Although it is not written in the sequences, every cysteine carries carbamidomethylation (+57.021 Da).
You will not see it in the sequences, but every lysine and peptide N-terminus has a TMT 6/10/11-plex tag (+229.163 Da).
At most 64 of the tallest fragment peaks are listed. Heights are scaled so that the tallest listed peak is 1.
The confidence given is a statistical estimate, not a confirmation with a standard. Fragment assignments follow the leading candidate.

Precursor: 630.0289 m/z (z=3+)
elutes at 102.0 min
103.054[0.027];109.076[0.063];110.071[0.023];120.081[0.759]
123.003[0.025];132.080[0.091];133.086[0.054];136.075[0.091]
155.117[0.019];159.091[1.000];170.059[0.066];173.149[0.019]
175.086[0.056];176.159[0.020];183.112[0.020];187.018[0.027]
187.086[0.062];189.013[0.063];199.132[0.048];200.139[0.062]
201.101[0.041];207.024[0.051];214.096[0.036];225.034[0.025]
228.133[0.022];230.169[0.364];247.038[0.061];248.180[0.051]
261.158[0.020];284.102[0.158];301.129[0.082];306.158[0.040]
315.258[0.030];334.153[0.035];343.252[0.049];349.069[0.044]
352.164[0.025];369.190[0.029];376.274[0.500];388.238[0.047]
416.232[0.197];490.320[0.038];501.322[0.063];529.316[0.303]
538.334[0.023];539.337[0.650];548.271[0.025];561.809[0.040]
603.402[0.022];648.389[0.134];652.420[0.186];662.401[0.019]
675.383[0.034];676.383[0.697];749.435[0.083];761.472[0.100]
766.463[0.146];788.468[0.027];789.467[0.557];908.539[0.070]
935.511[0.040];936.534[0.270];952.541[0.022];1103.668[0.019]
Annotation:
m/z 159.091: immonium W
m/z 120.081: immonium F
m/z 676.383: b4
m/z 539.337: y2
m/z 789.467: b5
m/z 376.274: y1
m/z 230.169: intact tag
m/z 529.316: b3
m/z 936.534: b6
m/z 416.232: b2
m/z 652.420: y3
m/z 766.463: y4
m/z 648.389: a4
m/z 761.472: a5
m/z 136.075: immonium Y
m/z 749.435: y4-NH3
m/z 301.129: WN internal
m/z 908.539: a6
m/z 501.322: a3
m/z 200.139: NL-CO internal
m/z 388.238: a2
m/z 306.158: FW-CO internal
m/z 935.511: y5-NH3
m/z 334.153: FW internal
m/z 952.541: y5
m/z 228.133: NL internal
m/z 261.158: LF internal
Candidate: GELFLFWNLYK 99%
Modified residues: only the fixed ones
Elemental formula: C89[13C]8H140N16[15N]2O20
Intensity explained: 81%
Backbone bonds with an ion: 9 of 10
Protein match: Lysine-specific histone demethylase 1A (Kdm1a, Q6ZQ88)

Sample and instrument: Sample source (organism): Mus musculus. Sample conditions: material: CD4+ T cell blasts; extract: streptavidin affinity purification; mixed: p110δ-AviTag vs control pull-down, unstimulated vs TCR-stimulated. Digestion: trypsin. Which instrument and fragmentation? Q Exactive Plus and HCD.